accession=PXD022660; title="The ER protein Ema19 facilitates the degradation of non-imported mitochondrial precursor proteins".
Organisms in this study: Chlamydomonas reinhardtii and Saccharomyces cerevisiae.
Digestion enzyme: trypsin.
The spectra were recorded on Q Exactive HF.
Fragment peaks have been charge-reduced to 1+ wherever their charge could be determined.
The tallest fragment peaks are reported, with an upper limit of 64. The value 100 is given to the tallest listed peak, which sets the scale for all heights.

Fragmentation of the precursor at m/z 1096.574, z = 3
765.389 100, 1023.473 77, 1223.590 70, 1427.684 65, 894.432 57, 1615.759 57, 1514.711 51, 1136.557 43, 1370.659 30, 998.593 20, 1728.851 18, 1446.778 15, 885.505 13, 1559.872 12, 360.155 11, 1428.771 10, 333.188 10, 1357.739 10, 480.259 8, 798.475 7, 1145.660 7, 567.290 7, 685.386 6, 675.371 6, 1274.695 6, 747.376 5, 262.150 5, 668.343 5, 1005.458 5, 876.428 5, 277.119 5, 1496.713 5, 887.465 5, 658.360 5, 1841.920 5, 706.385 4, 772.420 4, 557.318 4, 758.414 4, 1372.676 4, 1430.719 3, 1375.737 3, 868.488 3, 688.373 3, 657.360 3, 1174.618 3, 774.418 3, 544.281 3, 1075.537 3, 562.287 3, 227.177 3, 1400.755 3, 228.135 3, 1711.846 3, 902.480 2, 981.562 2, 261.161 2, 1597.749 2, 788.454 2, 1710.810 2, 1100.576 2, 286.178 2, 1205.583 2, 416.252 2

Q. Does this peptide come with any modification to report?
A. The answer is no.

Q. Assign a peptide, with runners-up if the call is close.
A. TVKDLTNLLFETALLTSGFSLEEPTSFASR
Probability: 0.99

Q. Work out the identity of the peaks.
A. 227.18 [internal LL], 228.14 [internal NL], 261.16 [internal LF], 262.15 [y2+], 277.12 [internal FE], 286.18 [internal TAL], 333.19 [y3+], 480.26 [y4+], 567.29 [y5+], 668.34 [y6+], 688.37 [b12++], 747.38 [y7-H2O+], 765.39 [y7+], 772.42 [b7+], 868.49 [b8-NH3+], 876.43 [y8-H2O+], 885.51 [b8+], 894.43 [y8+], 981.56 [b9-NH3+], 998.59 [b9+], 1005.46 [y9-H2O+], 1023.47 [y9+], 1136.56 [y10+], 1145.66 [b10+], 1205.58 [y11-H2O+], 1223.59 [y11+], 1274.70 [b11+], 1357.74 [b12-H2O+], 1370.66 [y12+], 1375.74 [b12+], 1427.68 [y13+], 1428.77 [b13-H2O+], 1446.78 [b13+], 1496.71 [y14-H2O+], 1514.71 [y14+], 1559.87 [b14+], 1597.75 [y15-H2O+], 1615.76 [y15+], 1728.85 [y16+], 1841.92 [y17+]

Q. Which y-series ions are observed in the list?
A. y2, y3, y4, y5, y6, y7, y8, y9, y10, y11, y12, y13, y14, y15, y16 and y17.

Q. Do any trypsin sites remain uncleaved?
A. Yes: after K3 (1 in all).

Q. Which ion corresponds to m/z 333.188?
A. The ion at m/z 333.188 is y3+, corresponding to the last 3 residues (ASR), charge 1+.